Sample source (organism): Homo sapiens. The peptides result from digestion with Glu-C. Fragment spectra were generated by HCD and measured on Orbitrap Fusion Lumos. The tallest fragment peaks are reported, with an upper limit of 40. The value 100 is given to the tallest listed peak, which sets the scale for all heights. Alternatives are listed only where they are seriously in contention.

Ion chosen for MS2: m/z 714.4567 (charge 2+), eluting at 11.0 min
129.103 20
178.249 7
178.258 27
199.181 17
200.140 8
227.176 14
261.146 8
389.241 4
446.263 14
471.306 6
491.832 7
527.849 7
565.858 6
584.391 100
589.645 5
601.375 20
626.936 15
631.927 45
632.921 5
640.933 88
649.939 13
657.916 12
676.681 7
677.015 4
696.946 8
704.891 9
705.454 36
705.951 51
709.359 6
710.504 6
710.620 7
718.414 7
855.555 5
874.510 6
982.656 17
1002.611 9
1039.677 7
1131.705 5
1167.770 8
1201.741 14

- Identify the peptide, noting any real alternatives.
  LLAKKRGSKGKLE, 99%

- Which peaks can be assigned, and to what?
  m/z 261.146: y2 +LE
m/z 389.241: y3 +K
m/z 446.263: y4 +G
m/z 718.414: y7 +GSK
m/z 874.510: y8 +R
m/z 1002.611: y9 +K
m/z 565.858: y10(2+) +K
m/z 1201.741: y11 +A
m/z 601.375: y11(2+)
m/z 657.916: y12(2+) +L
m/z 227.176: b2 +LL
m/z 710.504: b6
m/z 982.656: b9 +GSK
m/z 491.832: b9(2+)
m/z 1039.677: b10 +G
m/z 1167.770: b11 +K
m/z 584.391: b11(2+)
m/z 640.933: b12(2+) +L
m/z 631.927: b12-H2O(2+)
m/z 199.181: a2
m/z 705.454: p-H2O(2+)
m/z 705.951: p-NH3(2+)
m/z 200.140: AK internal